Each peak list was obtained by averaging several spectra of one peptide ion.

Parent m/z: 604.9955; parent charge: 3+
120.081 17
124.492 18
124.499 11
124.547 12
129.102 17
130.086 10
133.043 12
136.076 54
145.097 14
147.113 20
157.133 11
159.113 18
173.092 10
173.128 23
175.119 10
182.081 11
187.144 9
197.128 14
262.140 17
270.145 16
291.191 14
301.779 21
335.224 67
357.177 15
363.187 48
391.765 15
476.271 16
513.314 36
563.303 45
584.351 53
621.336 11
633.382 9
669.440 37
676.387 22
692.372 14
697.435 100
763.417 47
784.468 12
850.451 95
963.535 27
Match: AKKIDT(ph)IISSLSITDK, high, 99%
PTMs: phosphorylation on T6 | Share of listed intensity explained: 36% | Bond coverage: 9 of 15 | Order not fixed by the main ion series: A1-I7
Fragment annotation: 147.113 is y1 +K; 262.140 is y2 +D; 363.187 is y3 +T; 476.271 is y4 +I; 563.303 is y5 +S; 676.387 is y6 +L; 763.417 is y7 +S; 850.451 is b7; 963.535 is b8 +I; 129.102 is y1-18; 130.086 is y1-17; 173.092 is y3-18(2+)

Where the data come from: The sample comes from Escherichia coli. The technique used to fragment the peptides was HCD.